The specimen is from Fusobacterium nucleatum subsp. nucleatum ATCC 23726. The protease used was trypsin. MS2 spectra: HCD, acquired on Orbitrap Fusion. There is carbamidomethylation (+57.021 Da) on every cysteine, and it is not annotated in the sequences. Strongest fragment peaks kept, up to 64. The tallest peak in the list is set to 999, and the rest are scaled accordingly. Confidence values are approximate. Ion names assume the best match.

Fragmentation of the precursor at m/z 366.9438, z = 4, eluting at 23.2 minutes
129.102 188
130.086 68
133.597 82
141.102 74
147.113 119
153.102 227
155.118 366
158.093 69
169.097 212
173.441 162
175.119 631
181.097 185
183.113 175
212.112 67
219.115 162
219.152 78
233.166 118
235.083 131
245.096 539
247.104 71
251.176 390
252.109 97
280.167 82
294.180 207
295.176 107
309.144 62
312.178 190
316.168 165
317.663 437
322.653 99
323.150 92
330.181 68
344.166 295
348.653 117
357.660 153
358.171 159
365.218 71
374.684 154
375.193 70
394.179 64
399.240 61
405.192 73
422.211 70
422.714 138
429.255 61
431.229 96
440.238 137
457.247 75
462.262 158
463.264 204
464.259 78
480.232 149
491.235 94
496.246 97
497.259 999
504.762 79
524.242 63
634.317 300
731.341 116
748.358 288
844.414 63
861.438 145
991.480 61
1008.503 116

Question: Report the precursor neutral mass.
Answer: Multiplying (m/z − 1.00728) by 4 gives a neutral mass of 1463.746 Da.

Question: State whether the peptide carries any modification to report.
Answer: Yes. Modification entry: oxidation on M3.

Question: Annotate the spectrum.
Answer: 158.09 is y1-17; 175.12 is y1; 212.11 is y5(3+); 245.10 is internal PM(+15.99); 252.11 is internal NH; 294.18 is b3-64; 309.14 is y5-17(2+); 312.18 is y2; 317.66 is y5(2+); 330.18 is a3; 344.17 is internal PM(+15.99)V; 374.68 is y6(2+); 394.18 is internal M(+15.99)VF; 422.71 is y7-17(2+); 429.26 is a4; 431.23 is y7(2+); 440.24 is y3; 457.25 is b4; 480.23 is y4-17; 491.24 is internal PM(+15.99)VF; 496.25 is y8-17(2+); 497.26 is y4; 504.76 is y8(2+); 634.32 is y5; 731.34 is y6-17; 748.36 is y6; 844.41 is y7-17; 861.44 is y7; 991.48 is y8-17; 1008.50 is y8

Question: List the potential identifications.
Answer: {"IPM(+15.99)VFLNHGQHR": "confident, 99%"}

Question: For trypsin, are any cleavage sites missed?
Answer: No missed sites.

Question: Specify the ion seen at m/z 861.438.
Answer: The peak at m/z 861.438 belongs to y7, i.e. the last 7 residues (LNHGQHR), charge 1+.

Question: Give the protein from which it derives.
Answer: 2-hydroxyglutaryl-CoA dehydratase D-component (hgdB, D5RC19), residues 119 to 130.

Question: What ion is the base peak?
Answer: m/z 497.259 is labelled y4, which refers to the last 4 residues (GQHR), charge 1+.